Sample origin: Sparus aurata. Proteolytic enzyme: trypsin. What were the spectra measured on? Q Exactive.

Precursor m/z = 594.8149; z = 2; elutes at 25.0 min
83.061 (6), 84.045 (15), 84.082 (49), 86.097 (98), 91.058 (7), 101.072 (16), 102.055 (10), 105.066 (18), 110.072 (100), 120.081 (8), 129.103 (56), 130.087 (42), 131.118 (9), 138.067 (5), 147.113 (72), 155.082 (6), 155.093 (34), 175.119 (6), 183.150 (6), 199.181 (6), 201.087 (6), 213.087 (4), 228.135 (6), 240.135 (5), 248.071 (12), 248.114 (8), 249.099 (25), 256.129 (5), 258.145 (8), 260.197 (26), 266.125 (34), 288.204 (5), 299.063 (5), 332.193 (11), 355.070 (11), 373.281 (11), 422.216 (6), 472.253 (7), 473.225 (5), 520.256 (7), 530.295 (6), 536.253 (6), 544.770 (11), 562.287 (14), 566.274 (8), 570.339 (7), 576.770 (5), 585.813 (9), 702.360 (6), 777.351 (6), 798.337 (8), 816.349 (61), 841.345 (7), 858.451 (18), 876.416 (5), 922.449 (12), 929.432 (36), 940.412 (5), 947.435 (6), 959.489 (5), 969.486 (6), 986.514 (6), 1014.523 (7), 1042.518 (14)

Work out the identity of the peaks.
84.045 = E-H2O immonium, 84.082 = K-NH3 immonium, 86.097 = L/I immonium, 101.072 = Q immonium, 102.055 = a1, 129.103 = y1-H2O, 130.087 = y1-NH3, 147.113 = y1, 201.087 = b2, 260.197 = y2, 373.281 = y3, 530.295 = y9(2+), 585.813 = precursor-H2O(2+), 798.337 = b7-H2O, 816.349 = b7, 929.432 = b8, 1014.523 = a9, 1042.518 = b9

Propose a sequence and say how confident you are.
* EARDTQDLLK (98%)

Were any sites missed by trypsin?
1 (after R3).

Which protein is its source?
Periplakin (PPL, A0A671V0I1), residues 324 to 333.

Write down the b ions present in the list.
b2, b7, b8 and b9.